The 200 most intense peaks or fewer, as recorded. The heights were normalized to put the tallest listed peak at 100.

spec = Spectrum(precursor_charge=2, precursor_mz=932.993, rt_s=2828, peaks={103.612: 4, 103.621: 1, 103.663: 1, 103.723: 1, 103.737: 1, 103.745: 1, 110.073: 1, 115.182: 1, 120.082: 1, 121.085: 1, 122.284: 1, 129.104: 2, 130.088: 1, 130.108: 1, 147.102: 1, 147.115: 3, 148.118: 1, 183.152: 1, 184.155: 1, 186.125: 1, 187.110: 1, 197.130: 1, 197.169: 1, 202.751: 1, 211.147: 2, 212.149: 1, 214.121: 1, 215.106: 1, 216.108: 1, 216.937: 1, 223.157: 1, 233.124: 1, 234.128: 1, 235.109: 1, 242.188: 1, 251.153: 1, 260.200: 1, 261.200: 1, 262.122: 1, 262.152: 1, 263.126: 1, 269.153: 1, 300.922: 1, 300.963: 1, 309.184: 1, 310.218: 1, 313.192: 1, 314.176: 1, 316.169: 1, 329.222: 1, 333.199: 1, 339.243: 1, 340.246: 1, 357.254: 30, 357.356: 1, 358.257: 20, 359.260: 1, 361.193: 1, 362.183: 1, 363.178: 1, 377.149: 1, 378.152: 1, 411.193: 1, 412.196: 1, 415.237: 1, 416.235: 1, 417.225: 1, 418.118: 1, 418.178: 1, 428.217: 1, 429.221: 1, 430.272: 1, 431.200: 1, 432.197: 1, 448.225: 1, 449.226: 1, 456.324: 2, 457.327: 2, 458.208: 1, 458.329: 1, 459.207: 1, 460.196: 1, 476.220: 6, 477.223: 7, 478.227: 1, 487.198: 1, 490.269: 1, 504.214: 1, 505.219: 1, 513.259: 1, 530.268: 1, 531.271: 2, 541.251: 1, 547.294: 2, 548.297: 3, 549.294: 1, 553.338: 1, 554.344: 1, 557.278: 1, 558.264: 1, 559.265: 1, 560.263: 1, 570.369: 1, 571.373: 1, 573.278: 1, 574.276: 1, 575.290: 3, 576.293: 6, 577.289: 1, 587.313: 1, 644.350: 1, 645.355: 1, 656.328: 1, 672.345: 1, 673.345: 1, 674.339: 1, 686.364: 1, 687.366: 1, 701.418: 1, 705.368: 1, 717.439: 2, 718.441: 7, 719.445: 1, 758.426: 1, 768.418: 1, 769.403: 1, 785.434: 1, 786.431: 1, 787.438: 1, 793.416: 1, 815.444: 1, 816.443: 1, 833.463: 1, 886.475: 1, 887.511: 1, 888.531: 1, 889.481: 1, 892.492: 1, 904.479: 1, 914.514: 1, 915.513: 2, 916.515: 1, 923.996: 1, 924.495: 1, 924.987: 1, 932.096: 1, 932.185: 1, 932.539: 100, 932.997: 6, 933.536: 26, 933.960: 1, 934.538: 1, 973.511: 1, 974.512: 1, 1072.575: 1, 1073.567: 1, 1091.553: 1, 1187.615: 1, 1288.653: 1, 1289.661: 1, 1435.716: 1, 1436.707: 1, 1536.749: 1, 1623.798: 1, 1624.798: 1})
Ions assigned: none
Best hit: no confident match
Precursor neutral mass: 1863.971 Da

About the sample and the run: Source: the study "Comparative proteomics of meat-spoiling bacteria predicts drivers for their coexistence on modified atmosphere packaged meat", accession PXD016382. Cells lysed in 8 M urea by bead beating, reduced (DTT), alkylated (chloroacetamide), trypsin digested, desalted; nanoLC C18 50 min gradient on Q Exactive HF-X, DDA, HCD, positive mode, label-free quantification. The proteins had been digested by trypsin. Spectra were recorded on Q Exactive HF-X using HCD fragmentation.